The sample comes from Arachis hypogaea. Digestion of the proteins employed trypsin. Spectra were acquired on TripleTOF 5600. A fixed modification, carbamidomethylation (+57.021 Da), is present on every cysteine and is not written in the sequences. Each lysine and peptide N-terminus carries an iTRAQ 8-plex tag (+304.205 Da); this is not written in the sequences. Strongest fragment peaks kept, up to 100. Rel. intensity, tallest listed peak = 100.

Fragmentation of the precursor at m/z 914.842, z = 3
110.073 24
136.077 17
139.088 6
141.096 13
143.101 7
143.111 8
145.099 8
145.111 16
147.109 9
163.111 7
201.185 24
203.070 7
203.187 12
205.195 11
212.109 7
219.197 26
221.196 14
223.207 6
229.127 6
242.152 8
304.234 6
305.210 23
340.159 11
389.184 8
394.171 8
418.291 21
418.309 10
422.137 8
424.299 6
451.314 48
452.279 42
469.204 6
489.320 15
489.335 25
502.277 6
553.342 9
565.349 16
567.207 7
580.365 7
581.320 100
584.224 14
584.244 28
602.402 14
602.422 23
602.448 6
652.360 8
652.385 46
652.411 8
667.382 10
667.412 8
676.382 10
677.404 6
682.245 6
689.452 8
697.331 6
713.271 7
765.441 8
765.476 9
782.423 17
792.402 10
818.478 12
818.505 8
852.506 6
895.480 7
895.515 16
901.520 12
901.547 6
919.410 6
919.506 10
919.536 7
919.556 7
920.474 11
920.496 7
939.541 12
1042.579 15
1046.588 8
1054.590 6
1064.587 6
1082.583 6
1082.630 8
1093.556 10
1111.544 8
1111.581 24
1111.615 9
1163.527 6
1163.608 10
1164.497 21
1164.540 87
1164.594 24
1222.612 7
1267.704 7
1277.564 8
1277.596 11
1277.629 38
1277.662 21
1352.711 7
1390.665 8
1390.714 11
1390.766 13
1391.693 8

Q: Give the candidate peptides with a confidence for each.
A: {"FEPNQEDLILQGDSSISNK": 0.99}

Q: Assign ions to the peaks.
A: 305.21 cleaved tag | 340.16 internal-PNQ | 451.31 y1 | 452.28 b1 | 469.20 internal-EPNQ | 581.32 b2 | 584.22 internal-PNQED | 652.39 y3 | 765.48 y4 | 852.51 y5 | 920.47 b5 | 939.54 y6 | 1111.58 y8 | 1164.54 b7 | 1222.61 y9-NH3 | 1277.63 b8 | 1352.71 y10 | 1390.71 b9